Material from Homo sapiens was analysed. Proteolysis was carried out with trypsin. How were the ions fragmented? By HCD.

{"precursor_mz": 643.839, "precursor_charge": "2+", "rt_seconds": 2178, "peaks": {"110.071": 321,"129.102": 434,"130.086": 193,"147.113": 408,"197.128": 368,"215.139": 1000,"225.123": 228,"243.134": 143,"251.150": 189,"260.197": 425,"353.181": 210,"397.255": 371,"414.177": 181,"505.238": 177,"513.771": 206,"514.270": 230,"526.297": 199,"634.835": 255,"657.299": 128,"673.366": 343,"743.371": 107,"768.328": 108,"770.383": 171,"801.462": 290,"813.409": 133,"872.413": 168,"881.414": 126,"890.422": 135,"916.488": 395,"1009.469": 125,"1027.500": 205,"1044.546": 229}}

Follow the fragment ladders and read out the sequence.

A neutral mass of 1285.663 Da follows from the precursor at m/z 643.839 with charge 2+.

y fragments, read from the C-terminus, starting with one water and one proton (19.018):
y1 147.113: +128.095 = K
y2 260.197: +113.084 = L/I
y3 397.255: +137.058 = H
y4 526.297: +129.042 = E
y5 673.366: +147.069 = F
y6 801.462: +128.096 = K
y7 916.488: +115.026 = D
y8 1044.546: +128.058 = Q
What is left from the last y ion to MH+: 242.12 = maybe E + L/I, or K + N; order not shown

b ladder as read from the N-terminus, with a proton (1.007) as the base:
b2 243.134: +242.127 = maybe E + L/I, or K + N; order not shown
b? 890.422: +647.288 = a stretch that the mass alone does not identify
From the last b ion to the whole peptide (MH+, less water): 378.24 = a stretch that the mass alone does not identify

Result: {242.127}QDKFEHLK, incomplete where a mass is shown. Any L could be I.

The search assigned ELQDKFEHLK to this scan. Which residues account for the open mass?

242.127 = EL (calculated 242.127)
The peptide's calculated mass is 1285.667 Da.

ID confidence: secure
Fragment annotation: 147.113 (y1) | 260.197 (y2) | 397.255 (y3) | 526.297 (y4) | 673.366 (y5) | 801.462 (y6) | 916.488 (y7) | 1044.546 (y8) | 243.134 (b2) | 890.422 (b7) | 129.102 (y1-H2O) | 130.086 (y1-NH3) | 513.771 (y8-H2O 2+) | 225.123 (b2-H2O) | 353.181 (b3-H2O) | 743.371 (b6-H2O) | 872.413 (b7-H2O) | 1009.469 (b8-H2O) | 505.238 (b8-H2O 2+) | 215.139 (a2) | 634.835 (parent-H2O 2+) | 251.150 (int(HL)) | 414.177 (int(FEH)) | 110.071 (imm. H) | 514.270 (y8-H2O 2+ iso1)